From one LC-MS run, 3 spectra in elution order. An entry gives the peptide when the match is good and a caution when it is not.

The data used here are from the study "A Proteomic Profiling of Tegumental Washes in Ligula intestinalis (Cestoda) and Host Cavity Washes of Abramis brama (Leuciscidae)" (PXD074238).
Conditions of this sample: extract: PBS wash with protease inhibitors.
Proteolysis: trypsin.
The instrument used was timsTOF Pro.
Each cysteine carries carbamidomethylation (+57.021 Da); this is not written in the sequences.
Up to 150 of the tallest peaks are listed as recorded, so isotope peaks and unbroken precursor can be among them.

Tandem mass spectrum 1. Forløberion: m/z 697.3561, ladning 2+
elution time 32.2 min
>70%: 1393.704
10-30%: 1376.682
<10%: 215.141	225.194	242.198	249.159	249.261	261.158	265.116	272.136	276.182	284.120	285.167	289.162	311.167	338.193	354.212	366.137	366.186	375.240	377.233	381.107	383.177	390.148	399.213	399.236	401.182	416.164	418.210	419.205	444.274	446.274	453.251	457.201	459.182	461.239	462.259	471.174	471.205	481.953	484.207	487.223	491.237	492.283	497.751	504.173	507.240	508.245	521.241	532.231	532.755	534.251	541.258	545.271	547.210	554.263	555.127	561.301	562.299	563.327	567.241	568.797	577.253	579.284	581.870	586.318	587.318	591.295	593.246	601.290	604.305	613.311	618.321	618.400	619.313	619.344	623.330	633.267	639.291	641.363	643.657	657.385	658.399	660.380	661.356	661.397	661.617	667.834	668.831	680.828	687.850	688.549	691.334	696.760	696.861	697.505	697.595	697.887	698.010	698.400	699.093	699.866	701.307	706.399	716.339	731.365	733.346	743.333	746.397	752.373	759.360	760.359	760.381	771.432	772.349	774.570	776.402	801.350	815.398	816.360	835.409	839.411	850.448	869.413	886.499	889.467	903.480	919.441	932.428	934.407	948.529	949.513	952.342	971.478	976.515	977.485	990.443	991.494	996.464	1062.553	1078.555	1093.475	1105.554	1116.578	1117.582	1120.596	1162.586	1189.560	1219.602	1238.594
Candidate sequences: unidentified

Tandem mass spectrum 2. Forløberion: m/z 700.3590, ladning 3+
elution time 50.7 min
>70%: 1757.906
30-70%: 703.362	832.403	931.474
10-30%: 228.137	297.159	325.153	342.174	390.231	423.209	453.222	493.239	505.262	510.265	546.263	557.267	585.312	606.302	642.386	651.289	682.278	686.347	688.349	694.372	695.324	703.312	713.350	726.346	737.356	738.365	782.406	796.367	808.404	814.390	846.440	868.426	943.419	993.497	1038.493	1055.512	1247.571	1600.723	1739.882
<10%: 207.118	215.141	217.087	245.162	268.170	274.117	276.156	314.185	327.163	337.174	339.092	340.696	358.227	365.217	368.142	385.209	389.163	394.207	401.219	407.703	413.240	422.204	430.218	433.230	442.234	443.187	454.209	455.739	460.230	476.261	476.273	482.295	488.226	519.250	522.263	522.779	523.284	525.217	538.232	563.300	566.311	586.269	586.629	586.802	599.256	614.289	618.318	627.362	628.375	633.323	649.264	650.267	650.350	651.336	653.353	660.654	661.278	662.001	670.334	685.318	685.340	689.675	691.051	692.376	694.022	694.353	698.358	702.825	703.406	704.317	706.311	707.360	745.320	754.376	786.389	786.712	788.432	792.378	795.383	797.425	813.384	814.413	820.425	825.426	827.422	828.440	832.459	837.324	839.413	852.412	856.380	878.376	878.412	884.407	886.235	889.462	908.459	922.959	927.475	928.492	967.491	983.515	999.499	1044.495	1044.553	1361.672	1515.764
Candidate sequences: no reliable match

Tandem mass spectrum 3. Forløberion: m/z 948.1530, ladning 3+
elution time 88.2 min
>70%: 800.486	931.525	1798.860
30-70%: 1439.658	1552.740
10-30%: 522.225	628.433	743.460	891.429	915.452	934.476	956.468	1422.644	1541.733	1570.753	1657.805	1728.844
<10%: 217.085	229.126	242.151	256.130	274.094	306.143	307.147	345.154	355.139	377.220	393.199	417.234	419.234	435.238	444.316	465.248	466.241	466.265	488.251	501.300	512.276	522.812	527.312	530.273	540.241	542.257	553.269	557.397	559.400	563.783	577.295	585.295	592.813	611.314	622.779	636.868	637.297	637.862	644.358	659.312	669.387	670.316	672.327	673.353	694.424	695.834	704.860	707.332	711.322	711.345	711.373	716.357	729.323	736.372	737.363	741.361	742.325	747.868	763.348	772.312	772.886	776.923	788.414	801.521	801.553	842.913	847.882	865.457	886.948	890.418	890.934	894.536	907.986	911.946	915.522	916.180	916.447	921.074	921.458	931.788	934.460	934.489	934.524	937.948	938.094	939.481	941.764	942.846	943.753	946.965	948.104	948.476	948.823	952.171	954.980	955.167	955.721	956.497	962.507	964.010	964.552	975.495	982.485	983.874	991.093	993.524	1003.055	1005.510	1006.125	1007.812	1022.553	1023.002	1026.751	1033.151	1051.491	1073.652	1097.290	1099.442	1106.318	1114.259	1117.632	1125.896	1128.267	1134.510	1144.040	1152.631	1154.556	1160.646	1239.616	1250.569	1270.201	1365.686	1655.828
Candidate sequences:
  AAYSFYNVHTTTP(ox)LVDLMGDALILAK selected as M+2 (55%)
  AAYSFYNVH(ox)TTTPLVDLMGDALILAK selected as M+2 (30%)
  anything else (15%)
These differ only in where the modification sits.
Ions assigned (best match): 800.486 y8; 931.525 y9; 628.433 y6; 743.460 y7; 522.225 b5-H2O; 540.241 b5; 557.397 y5; 306.143 b3; 466.265 y9++; 444.316 y4; 890.418 b16-NH3++; 522.812 y10++